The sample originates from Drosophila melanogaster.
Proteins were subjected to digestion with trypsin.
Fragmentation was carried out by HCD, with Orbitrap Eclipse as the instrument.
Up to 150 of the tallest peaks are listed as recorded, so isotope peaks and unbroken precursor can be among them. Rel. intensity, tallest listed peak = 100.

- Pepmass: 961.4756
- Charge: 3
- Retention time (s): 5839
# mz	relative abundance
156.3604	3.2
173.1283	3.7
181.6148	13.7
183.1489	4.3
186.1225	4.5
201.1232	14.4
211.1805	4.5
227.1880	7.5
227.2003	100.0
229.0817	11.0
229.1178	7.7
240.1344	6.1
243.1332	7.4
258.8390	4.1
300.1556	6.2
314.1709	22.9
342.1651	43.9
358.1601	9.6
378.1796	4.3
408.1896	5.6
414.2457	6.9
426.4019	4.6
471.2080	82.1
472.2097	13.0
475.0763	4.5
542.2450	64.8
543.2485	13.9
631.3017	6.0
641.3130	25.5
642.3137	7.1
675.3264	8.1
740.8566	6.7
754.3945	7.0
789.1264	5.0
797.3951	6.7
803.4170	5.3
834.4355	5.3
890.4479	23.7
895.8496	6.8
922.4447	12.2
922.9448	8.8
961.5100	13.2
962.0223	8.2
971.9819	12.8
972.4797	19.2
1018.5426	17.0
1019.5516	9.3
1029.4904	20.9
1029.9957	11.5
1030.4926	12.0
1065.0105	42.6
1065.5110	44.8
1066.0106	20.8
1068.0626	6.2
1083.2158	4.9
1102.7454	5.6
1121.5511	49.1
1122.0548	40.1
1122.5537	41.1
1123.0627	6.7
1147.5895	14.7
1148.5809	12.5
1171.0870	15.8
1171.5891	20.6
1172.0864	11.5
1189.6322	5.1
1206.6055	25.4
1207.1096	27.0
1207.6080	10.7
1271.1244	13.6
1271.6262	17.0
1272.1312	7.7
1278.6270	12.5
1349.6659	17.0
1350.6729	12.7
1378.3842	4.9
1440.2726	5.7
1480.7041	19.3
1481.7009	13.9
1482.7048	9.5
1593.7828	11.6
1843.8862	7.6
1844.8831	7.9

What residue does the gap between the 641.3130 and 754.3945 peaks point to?
Gap of 113.0815 observed, consistent with residue mass 113.0841 for leucine or isoleucine (L/I).

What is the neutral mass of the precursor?
Result 2881.405 Da; calc: (m/z − 1.00728) × 3.

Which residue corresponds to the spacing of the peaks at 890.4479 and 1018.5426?
The spacing of 128.0947 matches lysine (K), whose residue mass is 128.0950.

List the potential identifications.
(ac)-ADLEAVLADVSYLMAMEKSKC(cam)TPAAR
P(correct): 99%

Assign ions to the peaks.
y4 at 414.2457, y6 +C(cam)T at 675.3264, y7 +K at 803.4170, y8 +S at 890.4479, y9 +K at 1018.5426, y10 +E at 1147.5895, y11 +M at 1278.6270, y12 +A at 1349.6659, y13 +M at 1480.7041, y13^2 at 740.8566, y14 +L at 1593.7828, y14^2 at 797.3951, y16 +SY at 1843.8862, y16^2 at 922.4447, y17^2 +V at 971.9819, y18^2 +D at 1029.4904, y19^2 +A at 1065.0105, y20^2 +L at 1121.5511, y21^2 +V at 1171.0870, y22^2 +A at 1206.6055, y23^2 +E at 1271.1244, b2 +(ac)-AD at 229.0817, b3 +L at 342.1651, b4 +E at 471.2080, b5 +A at 542.2450, b6 +V at 641.3130, b7 +L at 754.3945, y11-NH3^2 at 631.3017, a3 at 314.1709, DL-CO internal at 201.1232, DL internal at 229.1178, PAA internal at 240.1344, LE internal at 243.1332, EAV internal at 300.1556, DLE internal at 358.1601, b4+i at 472.2097, b5+i at 543.2485, b6+i at 642.3137, y16^2+i at 922.9448, y17^2+i at 972.4797, y9+i at 1019.5516, y18^2+i at 1029.9957, y18^2+2i at 1030.4926, y19^2+i at 1065.5110, y19^2+2i at 1066.0106, y20^2+i at 1122.0548, y20^2+2i at 1122.5537, y20^2+3i at 1123.0627, y21^2+i at 1171.5891, y21^2+2i at 1172.0864, y22^2+i at 1207.1096, y22^2+2i at 1207.6080, y23^2+i at 1271.6262, y23^2+2i at 1272.1312, y12+i at 1350.6729, y13+i at 1481.7009, y13+2i at 1482.7048, y16+i at 1844.8831

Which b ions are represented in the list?
b2, b3, b4, b5, b6 and b7.

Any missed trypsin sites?
Cleavage was missed after K18 and K20, for a total of 2.